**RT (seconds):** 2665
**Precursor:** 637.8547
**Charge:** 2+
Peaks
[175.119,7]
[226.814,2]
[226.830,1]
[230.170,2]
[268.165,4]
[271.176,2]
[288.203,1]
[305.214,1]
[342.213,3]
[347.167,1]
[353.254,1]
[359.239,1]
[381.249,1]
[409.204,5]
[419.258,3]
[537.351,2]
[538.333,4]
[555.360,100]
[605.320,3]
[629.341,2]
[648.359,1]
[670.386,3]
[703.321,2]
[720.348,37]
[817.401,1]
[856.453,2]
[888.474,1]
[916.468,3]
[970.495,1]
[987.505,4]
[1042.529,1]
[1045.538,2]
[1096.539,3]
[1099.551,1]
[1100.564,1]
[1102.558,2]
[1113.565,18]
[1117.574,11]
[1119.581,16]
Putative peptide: [+304.2071]-NGEDPVAIR
Reliability: 99%
Calculated mass: 1273.6951 Da
Mass error: -0.2 ppm
Intensity explained: 72%
Cleavages seen: 7 of 8
Order not shown by the fragments: G2-E3
Ion assignments: y1 = 175.12; internal PVA = 268.17; y2-NH3 = 271.18; y2 = 288.20; intact tag = 305.21; y3-NH3 = 342.21; y3 = 359.24; internal PVAI = 381.25; b1 = 419.26; y5-NH3 = 538.33; y5 = 555.36; b3 = 605.32; prec-NH3 2+ = 629.34; y6 = 670.39; b4-NH3 = 703.32; b4 = 720.35; b5 = 817.40; y8 = 856.45; a6 = 888.47; b6 = 916.47; b7 = 987.51

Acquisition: The digestion used trypsin. Mass spectrometer used: Orbitrap Fusion Lumos.